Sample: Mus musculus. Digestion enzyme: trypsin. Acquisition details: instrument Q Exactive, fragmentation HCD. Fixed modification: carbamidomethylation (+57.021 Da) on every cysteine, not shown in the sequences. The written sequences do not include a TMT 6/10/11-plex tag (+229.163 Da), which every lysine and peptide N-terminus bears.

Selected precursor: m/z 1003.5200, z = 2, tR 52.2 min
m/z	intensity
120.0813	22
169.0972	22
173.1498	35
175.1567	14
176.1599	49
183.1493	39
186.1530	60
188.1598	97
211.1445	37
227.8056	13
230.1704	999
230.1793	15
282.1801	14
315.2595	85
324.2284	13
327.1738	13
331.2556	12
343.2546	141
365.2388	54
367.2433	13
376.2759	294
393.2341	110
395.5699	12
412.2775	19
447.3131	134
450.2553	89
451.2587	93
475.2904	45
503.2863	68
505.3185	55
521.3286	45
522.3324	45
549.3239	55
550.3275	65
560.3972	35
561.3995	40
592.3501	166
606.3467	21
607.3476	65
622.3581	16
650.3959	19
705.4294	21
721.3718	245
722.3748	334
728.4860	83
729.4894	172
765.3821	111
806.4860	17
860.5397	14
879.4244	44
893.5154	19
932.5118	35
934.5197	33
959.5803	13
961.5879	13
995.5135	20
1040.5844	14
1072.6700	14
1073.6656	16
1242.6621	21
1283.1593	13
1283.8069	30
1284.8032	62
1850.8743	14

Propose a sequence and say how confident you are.
LCFDNSFSTISEK
Reliability: 99%
Alternative assignments: none found

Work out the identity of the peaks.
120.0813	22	immonium F
169.0972	22	unknown
173.1498	35	unknown
175.1567	14	unknown
176.1599	49	unknown
183.1493	39	unknown
186.1530	60	unknown
188.1598	97	unknown
211.1445	37	unknown
227.8056	13	unknown
230.1704	999	whole tag
230.1793	15	unknown
282.1801	14	unknown
315.2595	85	a_1
324.2284	13	unknown
327.1738	13	unknown
331.2556	12	unknown
343.2546	141	b_1
365.2388	54	unknown
367.2433	13	unknown
376.2759	294	y_1
393.2341	110	unknown
395.5699	12	unknown
412.2775	19	unknown
447.3131	134	unknown
450.2553	89	unknown
451.2587	93	unknown
475.2904	45	a_2
503.2863	68	b_2
505.3185	55	y_2
521.3286	45	unknown
522.3324	45	unknown
549.3239	55	unknown
550.3275	65	unknown
560.3972	35	unknown
561.3995	40	unknown
592.3501	166	y_3
606.3467	21	unknown
607.3476	65	unknown
622.3581	16	a_3
650.3959	19	unknown
705.4294	21	y_4
721.3718	245	unknown
722.3748	334	unknown
728.4860	83	unknown
729.4894	172	unknown
765.3821	111	b_4
806.4860	17	y_5
860.5397	14	unknown
879.4244	44	b_5
893.5154	19	y_6
932.5118	35	unknown
934.5197	33	unknown
959.5803	13	unknown
961.5879	13	unknown
995.5135	20	unknown
1040.5844	14	y_7
1072.6700	14	unknown
1073.6656	16	unknown
1242.6621	21	unknown
1283.1593	13	unknown
1283.8069	30	unknown
1284.8032	62	unknown
1850.8743	14	unknown

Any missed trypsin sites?
Zero.